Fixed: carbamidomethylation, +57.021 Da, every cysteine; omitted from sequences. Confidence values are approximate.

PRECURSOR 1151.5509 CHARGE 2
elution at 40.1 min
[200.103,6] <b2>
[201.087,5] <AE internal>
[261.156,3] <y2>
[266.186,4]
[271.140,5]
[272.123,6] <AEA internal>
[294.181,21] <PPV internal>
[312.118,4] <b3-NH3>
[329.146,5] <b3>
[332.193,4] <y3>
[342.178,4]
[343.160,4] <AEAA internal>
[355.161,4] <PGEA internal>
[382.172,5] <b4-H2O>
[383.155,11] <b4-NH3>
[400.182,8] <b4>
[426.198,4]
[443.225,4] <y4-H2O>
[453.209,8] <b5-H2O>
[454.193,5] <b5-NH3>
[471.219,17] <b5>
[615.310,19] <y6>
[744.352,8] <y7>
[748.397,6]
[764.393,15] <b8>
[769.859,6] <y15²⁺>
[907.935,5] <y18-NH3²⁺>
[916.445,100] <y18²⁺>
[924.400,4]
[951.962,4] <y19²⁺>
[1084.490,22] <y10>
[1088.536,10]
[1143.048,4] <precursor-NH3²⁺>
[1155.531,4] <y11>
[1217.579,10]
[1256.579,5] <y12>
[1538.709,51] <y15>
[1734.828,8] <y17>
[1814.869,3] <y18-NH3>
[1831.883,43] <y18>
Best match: QAEAAPPVPGQTAPQDEPGEANK - firm, 99%
PTMs: none; Molecular formula: C97H152N28O37; Monoisotopic mass: 2301.0873 Da; Mass error: -0.0 ppm; Bond coverage: 13 of 22; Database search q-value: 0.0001; Precursor neutral mass: 2301.087 Da; Order not fixed by the main ion series: Q1-A2, P7-V8, P9-Q11, P14-D16, P18-E20, N22-K23

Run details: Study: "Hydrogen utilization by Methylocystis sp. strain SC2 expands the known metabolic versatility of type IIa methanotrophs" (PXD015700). Biological source: Methylocystis hydrogenophila. Conditions of this sample: strain: SC2; material: cells. Digestion enzyme: trypsin. Mass spectrometer used: Q Exactive.